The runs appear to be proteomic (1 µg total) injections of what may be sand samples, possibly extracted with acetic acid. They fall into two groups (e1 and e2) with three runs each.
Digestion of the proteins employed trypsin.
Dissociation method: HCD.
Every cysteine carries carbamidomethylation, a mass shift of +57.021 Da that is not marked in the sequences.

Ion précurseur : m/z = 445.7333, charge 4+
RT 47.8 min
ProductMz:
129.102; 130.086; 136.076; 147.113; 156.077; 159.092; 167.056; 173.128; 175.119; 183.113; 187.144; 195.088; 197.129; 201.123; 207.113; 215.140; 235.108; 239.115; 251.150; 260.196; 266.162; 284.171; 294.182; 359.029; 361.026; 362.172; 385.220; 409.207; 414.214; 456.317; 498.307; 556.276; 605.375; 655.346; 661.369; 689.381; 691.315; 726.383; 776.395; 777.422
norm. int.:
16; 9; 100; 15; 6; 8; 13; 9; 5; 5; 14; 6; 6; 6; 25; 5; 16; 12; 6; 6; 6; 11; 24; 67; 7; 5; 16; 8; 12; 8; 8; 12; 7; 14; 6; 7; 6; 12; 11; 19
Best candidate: YLHYNVTLDYLTHK
Posterior probability: 0.99
PTMs: none
Elemental formula: C84H122N20O23
Bonds covered: 8 of 13
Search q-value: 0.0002
Observed mass: 1778.904 Da
Stretches of unproven order: Y1-H3, Y4-N5, V6-L8
Interpreted peaks: imm(Y) (136.076), y1-H2O (129.102), y3 (385.220), y1 (147.113), b3 (414.214), y2 (284.171), y6 (776.395), y1-NH3 (130.086), y4 (498.307), b5 (691.315), y5 (661.369), y2-H2O (266.162)
Likely co-fragmented peptide: YAVFDFK/2 at m/z 445.23, with b2 (235.108), y2 (294.182), y3 (409.207), y4 (556.276), y5 (655.346), y6 (726.383)